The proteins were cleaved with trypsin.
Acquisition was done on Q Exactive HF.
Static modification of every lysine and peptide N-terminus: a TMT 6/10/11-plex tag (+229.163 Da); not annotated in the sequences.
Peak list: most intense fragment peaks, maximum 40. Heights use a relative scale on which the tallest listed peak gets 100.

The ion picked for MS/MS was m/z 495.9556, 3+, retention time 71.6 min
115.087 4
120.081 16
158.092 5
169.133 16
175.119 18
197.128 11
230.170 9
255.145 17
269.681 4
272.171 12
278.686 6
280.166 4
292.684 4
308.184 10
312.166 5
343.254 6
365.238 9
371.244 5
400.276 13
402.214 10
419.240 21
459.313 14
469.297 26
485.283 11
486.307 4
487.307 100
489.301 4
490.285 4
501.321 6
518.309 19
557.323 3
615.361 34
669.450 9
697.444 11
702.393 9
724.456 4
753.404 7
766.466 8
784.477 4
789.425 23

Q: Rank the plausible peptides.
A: {"LGSPLSSPVFPR": "confident, 99%"}

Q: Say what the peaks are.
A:
- 175.119: y(1)
- 272.171: y(2)
- 419.240: y(3)
- 518.309: y(4)
- 615.361: y(5)
- 308.184: y(5) 2+
- 702.393: y(6)
- 789.425: y(7)
- 343.254: b(1)
- 400.276: b(2)
- 487.307: b(3)
- 697.444: b(5)
- 784.477: b(6)
- 158.092: y(1)-NH3
- 255.145: y(2)-NH3
- 402.214: y(3)-NH3
- 469.297: b(3)-H2O
- 766.466: b(6)-H2O
- 459.313: a(3)
- 669.450: a(5)
- 490.285: precursor-NH3 3+
- 169.133: internal PV-CO
- 197.128: internal PV
- 120.081: Imm-F
- 230.170: cleaved tag

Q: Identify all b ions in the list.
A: b1, b2, b3, b5 and b6.

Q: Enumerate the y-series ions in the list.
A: y1, y2, y3, y4, y5, y6 and y7.

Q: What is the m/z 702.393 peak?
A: The peak at m/z 702.393 is assigned to y(6), which represents the last 6 residues (SPVFPR), charge 1+.

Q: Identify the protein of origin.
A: Desmin (DES, A0A3Q2H6B4), residues 26 to 37.